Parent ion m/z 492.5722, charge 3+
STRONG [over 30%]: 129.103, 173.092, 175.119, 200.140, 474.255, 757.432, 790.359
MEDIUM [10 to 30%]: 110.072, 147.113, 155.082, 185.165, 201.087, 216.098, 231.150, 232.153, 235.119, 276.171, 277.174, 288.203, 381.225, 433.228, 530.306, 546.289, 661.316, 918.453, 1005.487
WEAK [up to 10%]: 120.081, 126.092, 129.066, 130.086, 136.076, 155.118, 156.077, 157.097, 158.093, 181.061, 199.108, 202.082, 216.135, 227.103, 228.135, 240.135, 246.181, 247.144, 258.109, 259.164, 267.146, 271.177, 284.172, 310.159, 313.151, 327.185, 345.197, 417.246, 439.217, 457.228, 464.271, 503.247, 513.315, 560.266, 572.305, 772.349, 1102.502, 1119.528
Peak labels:
- y1 +R, 175.119
- y2 +L, 288.203
- y3 +E, 417.246
- y4 +E, 546.289
- y5 +D, 661.316
- y6 +E, 790.359
- y7 +K, 918.453
- y8 +S, 1005.487
- y8++, 503.247
- y9 +N, 1119.528
- y9++, 560.266
- b2 +AE, 201.087
- b3 +G, 258.109
- y1-NH3, 158.093
- y2-NH3, 271.177
- y6-H2O, 772.349
- y9-NH3, 1102.502
- a2, 173.092
Proposed peptides:
* AEGVNSKEDEELR (99%)
Modified residues: none | Theoretical neutral mass: 1474.6900 Da | Precursor error: +3.3 ppm | Share of listed intensity explained: 32% | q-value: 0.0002 | Source protein: Translation initiation factor eIF2B subunit epsilon (Eif2b5, Q8CHW4) | Protein positions: 495-507 | Species: Mus musculus | Measured neutral mass: 1474.695 Da | Order not shown by the fragments: A1-E2

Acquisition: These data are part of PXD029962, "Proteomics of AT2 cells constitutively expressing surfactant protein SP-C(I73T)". The sample originates from Mus musculus. The peptides come from proteins digested with trypsin. Spectra were acquired by HCD fragmentation; the instrument was Q Exactive HF.